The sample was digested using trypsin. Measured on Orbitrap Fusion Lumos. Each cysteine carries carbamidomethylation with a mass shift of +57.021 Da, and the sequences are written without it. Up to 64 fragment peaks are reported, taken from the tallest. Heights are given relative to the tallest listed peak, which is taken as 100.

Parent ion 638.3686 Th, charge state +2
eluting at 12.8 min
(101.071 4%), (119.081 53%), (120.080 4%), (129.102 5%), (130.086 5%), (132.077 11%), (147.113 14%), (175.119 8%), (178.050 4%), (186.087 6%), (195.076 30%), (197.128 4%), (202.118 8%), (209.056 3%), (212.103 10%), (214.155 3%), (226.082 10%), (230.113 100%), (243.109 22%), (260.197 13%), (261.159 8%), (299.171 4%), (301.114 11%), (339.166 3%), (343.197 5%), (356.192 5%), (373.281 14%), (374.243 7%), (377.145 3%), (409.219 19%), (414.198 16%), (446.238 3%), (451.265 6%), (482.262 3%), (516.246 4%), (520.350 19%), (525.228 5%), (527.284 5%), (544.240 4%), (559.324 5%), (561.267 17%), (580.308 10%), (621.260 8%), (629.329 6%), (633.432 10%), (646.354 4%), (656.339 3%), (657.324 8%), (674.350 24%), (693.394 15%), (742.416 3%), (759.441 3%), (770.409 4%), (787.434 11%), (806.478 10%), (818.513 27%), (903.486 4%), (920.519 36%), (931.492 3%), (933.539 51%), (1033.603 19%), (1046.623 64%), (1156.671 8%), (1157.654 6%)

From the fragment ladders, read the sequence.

The precursor m/z of 638.3686 at charge 2+ translates to a neutral mass of 1274.723 Da.

With water plus a proton (19.018) as the starting point, the y ladder from the C-terminus reads:
y1 147.113: +128.095 = K
y2 260.197: +113.084 = L/I
y3 373.281: +113.084 = L/I
y4 520.350: +147.069 = F
y5 633.432: +113.082 = L/I
y7 818.513: +185.081 = a gap, perhaps A + N, or G + Q
y8 933.539: +115.026 = D
y9 1046.623: +113.084 = L/I
What remains between the final y ion and the whole peptide (MH+)? 229.11 = a gap, perhaps Q + T

Stepping through the b ions from the N-terminus, beginning from a proton (1.007):
b2 230.113: +229.106 = a gap, perhaps Q + T
b3 343.197: +113.084 = L/I

Together the steps give [gap 229.106]LD[gap 185.081]LFLLK, with each open stretch written as its mass. Leu and Ile weigh the same, so both are written L.

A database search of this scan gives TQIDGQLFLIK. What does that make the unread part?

229.106 = TQ (calculated 229.106)
185.081 = GQ (calculated 185.080)
Whole peptide: calculated 1274.723 Da, measured 1274.723.

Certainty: 99%
Marked peaks:
m/z 101.071: immonium Q
m/z 120.080: immonium F
m/z 129.102: y1-H2O
m/z 130.086: y1-NH3
m/z 147.113: y1
m/z 186.087: int(GQ)
m/z 202.118: a2
m/z 212.103: b2-H2O
m/z 230.113: b2
m/z 260.197: y2
m/z 261.159: int(LF)
m/z 299.171: int(GQL)
m/z 301.114: int(DGQ)
m/z 343.197: b3
m/z 373.281: y3
m/z 374.243: int(LFL)
m/z 414.198: int(QIDG)
m/z 446.238: int(GQLF)
m/z 520.350: y4
m/z 633.432: y5
m/z 818.513: y7
m/z 933.539: y8
m/z 1046.623: y9
m/z 1156.671: y10-H2O
m/z 1157.654: y10-NH3